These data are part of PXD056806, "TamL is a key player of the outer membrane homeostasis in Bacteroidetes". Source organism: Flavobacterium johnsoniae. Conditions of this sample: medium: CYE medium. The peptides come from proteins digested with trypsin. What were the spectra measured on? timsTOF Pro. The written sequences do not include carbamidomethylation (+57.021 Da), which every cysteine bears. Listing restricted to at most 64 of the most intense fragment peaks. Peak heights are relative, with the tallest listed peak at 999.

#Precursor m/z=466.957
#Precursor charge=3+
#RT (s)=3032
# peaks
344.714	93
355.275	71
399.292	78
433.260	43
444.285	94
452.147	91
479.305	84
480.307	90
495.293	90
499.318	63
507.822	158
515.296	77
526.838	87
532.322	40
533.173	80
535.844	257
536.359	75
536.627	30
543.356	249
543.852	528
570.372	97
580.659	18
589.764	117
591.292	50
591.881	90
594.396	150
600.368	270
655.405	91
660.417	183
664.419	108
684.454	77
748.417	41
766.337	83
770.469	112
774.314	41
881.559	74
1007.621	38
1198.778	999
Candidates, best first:
1. AELAVVRPLFRK [highly likely]
Chemical formula: C65H111N19O15; Monoisotopic mass: 1397.8507 Da; Share of listed intensity explained: 38%; Backbone bonds with an ion: 5 of 11; From protein: NTE family protein (SAMN05444388_10988, A0A1M5S1J3); Species: Flavobacterium johnsoniae
Identified fragments:
  433.26 y3-NH3
  499.32 y8-NH3(2+)
  507.82 y8(2+)
  543.36 y9(2+)
  655.41 y11-H2O(2+)
  660.42 y5
  664.42 y11(2+)
  1198.78 y10